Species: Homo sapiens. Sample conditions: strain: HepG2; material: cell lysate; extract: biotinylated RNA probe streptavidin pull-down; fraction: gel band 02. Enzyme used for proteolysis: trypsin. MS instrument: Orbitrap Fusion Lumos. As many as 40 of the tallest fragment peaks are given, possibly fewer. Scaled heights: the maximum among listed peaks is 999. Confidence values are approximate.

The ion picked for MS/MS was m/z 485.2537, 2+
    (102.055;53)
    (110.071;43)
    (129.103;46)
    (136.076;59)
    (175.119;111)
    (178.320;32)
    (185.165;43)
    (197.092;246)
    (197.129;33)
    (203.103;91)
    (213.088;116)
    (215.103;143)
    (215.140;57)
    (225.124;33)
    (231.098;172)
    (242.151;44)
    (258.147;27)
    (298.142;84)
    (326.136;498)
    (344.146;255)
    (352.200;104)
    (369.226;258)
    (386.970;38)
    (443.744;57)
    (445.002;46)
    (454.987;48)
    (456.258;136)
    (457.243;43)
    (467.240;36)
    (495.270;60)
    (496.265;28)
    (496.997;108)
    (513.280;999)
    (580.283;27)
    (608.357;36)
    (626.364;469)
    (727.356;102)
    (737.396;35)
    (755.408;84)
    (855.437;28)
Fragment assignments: 102.055 -> imm(E), 175.119 -> y1, 197.092 -> b2-H2O, 203.103 -> int TE-CO, 213.088 -> int TE-H2O, 215.103 -> b2, 231.098 -> int TE, 258.147 -> int IGS, 326.136 -> b3-H2O, 344.146 -> b3, 352.200 -> y3-NH3, 369.226 -> y3, 456.258 -> y4, 495.270 -> y5-H2O, 513.280 -> y5, 608.357 -> y6-H2O, 626.364 -> y6, 737.396 -> y7-H2O, 755.408 -> y7
Rank 1: [Acetyl]-ATEIGSPPR (firm)
Precursor error: +0.1 ppm | Explained intensity: 79% | Bonds covered: 6 of 8 | Source protein: pre-mRNA 3' end processing protein WDR33 (WDR33, Q9C0J8) | Species: Homo sapiens | Stretches of unproven order: A1-T2